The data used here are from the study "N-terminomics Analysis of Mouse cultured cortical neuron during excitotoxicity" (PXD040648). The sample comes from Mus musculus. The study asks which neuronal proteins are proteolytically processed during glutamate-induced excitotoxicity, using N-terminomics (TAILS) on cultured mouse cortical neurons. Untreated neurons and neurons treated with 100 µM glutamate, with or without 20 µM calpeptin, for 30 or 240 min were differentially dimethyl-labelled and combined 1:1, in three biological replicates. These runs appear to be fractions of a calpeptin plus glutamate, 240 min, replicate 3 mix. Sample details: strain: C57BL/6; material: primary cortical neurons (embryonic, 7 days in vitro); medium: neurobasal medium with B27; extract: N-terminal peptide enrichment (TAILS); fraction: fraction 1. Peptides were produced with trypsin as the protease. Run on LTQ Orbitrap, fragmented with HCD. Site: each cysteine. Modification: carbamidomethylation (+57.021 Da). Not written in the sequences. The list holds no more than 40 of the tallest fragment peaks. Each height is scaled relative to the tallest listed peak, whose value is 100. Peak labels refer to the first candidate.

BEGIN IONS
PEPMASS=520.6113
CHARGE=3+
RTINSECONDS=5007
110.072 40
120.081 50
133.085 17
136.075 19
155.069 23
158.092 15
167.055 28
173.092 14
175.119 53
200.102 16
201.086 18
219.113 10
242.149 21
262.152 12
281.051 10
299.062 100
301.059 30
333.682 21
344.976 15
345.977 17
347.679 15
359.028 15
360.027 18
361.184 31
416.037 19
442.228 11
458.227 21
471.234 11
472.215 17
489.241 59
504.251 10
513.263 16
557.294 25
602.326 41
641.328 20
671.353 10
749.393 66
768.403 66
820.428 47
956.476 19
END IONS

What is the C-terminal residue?
That is arginine (R).

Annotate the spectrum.
120.081: imm(F); 158.092: y1-NH3; 173.092: a2; 175.119: y1; 200.102: internal-QA; 201.086: b2; 219.113: internal-AF; 242.149: internal-LQ; 361.184: y3; 442.228: b4; 471.234: y4-H2O; 472.215: y4-NH3; 489.241: y4; 513.263: b5; 602.326: y5; 641.328: b6; 749.393: y6; 820.428: y7

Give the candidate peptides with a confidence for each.
AELQAQVAFLQGER (confident)

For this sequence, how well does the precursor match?
Theoretical m/z = 520.6107, thus error = +1.1 ppm.

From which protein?
Striatin-4 (Strn4, P58404), residues 91 to 104.

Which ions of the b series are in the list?
b2, b4, b5 and b6.

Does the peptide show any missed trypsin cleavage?
Count: 0.